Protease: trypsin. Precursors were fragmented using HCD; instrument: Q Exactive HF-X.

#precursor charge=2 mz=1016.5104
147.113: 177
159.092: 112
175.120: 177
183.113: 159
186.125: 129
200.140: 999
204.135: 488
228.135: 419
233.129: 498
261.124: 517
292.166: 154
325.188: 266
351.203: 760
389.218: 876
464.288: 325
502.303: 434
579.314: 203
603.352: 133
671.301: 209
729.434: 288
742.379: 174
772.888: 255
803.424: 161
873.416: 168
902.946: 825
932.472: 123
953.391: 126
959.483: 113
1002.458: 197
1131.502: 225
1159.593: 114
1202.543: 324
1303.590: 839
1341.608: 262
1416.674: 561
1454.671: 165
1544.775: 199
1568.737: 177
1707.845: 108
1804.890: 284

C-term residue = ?
The residue is lysine (K).

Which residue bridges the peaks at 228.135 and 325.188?
The residue mass of proline (P) is 97.053, which matches the gap of 97.053.

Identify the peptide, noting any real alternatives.
NLPYKITAEEMYDIFGK (99%)

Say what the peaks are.
147.113,y1
186.125,y2-H2O
200.140,a2
204.135,y2
228.135,b2
233.129,PY-CO internal
261.124,PY internal
292.166,YK internal
325.188,b3
351.203,y3
389.218,PYK internal
464.288,y4
502.303,LPYK internal
579.314,y5
603.352,PYKIT internal
729.434,b6
742.379,y6
772.888,y13^2
873.416,y7
902.946,y15^2
959.483,y16^2
1002.458,y8
1131.502,y9
1159.593,b10
1202.543,y10
1303.590,y11
1416.674,y12
1544.775,y13
1568.737,b13
1707.845,y14
1804.890,y15

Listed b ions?
b2, b3, b6, b10 and b13.

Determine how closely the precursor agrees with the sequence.
The error is +1.9 ppm, given a calculated m/z of 1016.5084.

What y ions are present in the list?
y1, y2, y3, y4, y5, y6, y7, y8, y9, y10, y11, y12, y13, y14, y15 and y16.